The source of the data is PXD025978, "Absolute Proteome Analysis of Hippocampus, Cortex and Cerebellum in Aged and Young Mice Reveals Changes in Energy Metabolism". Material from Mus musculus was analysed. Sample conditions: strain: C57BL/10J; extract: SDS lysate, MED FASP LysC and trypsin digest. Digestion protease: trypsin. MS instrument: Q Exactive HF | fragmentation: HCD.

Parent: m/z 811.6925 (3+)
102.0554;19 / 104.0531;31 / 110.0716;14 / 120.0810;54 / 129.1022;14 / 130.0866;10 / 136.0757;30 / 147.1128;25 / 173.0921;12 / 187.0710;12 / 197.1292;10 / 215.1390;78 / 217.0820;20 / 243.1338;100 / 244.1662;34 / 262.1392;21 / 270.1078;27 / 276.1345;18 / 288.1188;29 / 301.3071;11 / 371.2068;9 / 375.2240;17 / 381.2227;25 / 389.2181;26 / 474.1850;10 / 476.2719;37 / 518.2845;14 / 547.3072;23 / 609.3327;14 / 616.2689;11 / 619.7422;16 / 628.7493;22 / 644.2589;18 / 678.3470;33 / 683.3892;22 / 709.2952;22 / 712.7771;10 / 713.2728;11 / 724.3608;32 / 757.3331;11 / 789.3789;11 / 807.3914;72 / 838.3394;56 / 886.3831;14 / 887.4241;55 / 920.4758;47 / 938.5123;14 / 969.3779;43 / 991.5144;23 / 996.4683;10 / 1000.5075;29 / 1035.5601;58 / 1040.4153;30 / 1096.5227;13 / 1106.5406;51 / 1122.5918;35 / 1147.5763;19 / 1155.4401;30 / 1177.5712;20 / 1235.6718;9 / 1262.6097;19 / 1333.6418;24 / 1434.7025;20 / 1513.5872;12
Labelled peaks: 147.1128 y1 | 262.1392 y2 | 375.2240 y3 | 476.2719 y4 | 547.3072 y5 | 678.3470 y6 | 807.3914 y7 | 920.4758 y8 | 991.5144 y9 | 1106.5406 y10 | 1177.5712 y11 | 709.2952 b5 | 838.3394 b6 | 969.3779 b7 | 1040.4153 b8 | 1155.4401 b9 | 628.7493 b10(2+) | 1513.5872 b13 | 129.1022 y1-18 | 130.0866 y1-17 | 789.3789 y7-18 | 619.7422 b10-18(2+) | 712.7771 b12-18(2+) | 713.2728 b12-17(2+) | 102.0554 a1 | 173.0921 int. TA | 187.0710 int. AD | 197.1292 int. TL-18 | 215.1390 int. TL | 217.0820 int. DT | 243.1338 int. IE | 270.1078 int. ADT-18 | 288.1188 int. ADT | 104.0531 Imm-M | 136.0757 Imm-Y
Best hit: ERYMEEMADTADAIEMATLDK
Confidence in the match: confident
Not ruled out: none
Mods: none; Chemical formula: C100H161N25O39S3; Calculated monoisotopic mass: 2432.0546 Da; Error: +0.5 ppm; Share of listed intensity explained: 61%; Cleavages seen: 16 of 20; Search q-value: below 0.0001; Protein: Dynactin subunit 1 (Dctn1, O08788); Protein positions: 291-311; Measured neutral mass: 2432.056 Da; Residues whose order the peaks leave open: E1-E5